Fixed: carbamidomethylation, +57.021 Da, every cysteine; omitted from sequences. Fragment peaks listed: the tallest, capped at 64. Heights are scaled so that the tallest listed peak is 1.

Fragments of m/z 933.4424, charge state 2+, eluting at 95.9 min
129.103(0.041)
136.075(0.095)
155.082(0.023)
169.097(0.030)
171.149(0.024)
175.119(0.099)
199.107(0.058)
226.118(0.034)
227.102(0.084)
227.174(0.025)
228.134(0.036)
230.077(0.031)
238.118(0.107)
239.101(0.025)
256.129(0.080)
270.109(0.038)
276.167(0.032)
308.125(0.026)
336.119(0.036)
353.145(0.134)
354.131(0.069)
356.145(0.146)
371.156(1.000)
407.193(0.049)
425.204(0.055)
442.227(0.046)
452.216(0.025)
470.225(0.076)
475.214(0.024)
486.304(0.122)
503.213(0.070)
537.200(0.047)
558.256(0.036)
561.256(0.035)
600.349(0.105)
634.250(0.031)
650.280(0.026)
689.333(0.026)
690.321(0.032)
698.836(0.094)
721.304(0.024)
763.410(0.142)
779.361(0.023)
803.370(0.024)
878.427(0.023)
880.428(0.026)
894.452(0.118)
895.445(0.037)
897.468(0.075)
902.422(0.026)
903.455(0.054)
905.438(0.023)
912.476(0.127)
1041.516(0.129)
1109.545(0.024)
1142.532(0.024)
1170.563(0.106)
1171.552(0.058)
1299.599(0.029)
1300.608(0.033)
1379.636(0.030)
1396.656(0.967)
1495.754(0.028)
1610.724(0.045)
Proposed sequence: (+42.01)-VNDVPEEFMYNPLTR (prob. 0.75)
Observed mass: 1864.870 Da
Labelled peaks: 175.119 [y1], 276.167 [y2], 486.304 [y4], 600.349 [y5], 763.410 [y6], 894.452 [y7], 1041.516 [y8], 1170.563 [y9], 1299.599 [y10], 1396.656 [y11], 698.836 [y11++], 256.129 [b2], 371.156 [b3], 470.225 [b4], 1379.636 [y11-NH3], 690.321 [y11-NH3++], 238.118 [b2-H2O], 239.101 [b2-NH3], 353.145 [b3-H2O], 354.131 [b3-NH3], 452.216 [b4-H2O], 228.134 [a2], 442.227 [a4], 199.107 [internal PE-CO], 227.102 [internal PE], 230.077 [internal ND], 356.145 [internal PEE], 503.213 [internal PEEF], 537.200 [internal EEFM], 634.250 [internal PEEFM], 136.075 [imm(Y)], 1300.608 [y10 13C]

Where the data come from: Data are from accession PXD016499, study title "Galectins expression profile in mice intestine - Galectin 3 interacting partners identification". The sample under study is from Mus musculus. The study asks whether glycolipid- and galectin-driven (GL-Lect) endocytosis operates in mouse intestinal enterocytes. Galectins in jejunum enterocyte lysates were enriched with lactose beads and identified by MS. His-tagged galectin-3 bound to jejunum (versus PBS alone) was pulled down with Ni-NTA to identify its binding partners. The sample: strain: C57BL/6; material: jejunum enterocytes. Cleaved with trypsin. The method of fragmentation was HCD.